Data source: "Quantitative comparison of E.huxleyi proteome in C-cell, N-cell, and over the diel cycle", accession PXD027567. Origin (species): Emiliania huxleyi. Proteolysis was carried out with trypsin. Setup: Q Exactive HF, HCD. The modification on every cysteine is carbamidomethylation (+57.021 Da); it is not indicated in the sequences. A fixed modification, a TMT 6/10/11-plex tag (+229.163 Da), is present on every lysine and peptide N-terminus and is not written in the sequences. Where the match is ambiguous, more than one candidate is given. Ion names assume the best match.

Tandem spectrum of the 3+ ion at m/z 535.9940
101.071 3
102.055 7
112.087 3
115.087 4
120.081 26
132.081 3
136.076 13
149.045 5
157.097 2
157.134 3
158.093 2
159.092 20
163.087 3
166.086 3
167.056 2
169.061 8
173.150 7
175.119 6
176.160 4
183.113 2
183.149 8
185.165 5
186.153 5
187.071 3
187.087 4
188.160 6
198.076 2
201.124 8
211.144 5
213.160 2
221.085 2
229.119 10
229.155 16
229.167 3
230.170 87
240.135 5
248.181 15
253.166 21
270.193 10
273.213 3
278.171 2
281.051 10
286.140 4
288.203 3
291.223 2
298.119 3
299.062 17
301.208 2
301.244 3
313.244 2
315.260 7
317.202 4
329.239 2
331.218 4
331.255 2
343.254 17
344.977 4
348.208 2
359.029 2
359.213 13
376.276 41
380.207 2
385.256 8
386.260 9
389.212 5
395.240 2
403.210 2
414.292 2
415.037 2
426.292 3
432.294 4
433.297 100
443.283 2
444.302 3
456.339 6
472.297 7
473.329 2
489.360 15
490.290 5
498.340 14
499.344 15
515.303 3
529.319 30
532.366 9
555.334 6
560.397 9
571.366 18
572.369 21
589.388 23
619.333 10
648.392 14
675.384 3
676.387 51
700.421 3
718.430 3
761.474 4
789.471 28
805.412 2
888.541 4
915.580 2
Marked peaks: 376.276 y1; 433.297 y2; 532.366 y3; 589.388 y4; 718.430 y5; 359.213 b1; 472.297 b2; 529.319 b3; 676.387 b4; 789.471 b5; 888.541 b6; 700.421 y5-H2O; 331.218 a1; 444.302 a2; 648.392 a4; 761.474 a5; 286.140 int. VEG; 102.055 E immonium; 120.081 F immonium; 230.170 tag ion
Match: EIGFLVEGVGK
P(correct): 0.99
Calculated mass: 1604.9543 Da; Precursor mass error: +3.6 ppm; Intensity explained: 49%; Observed mass: 1604.960 Da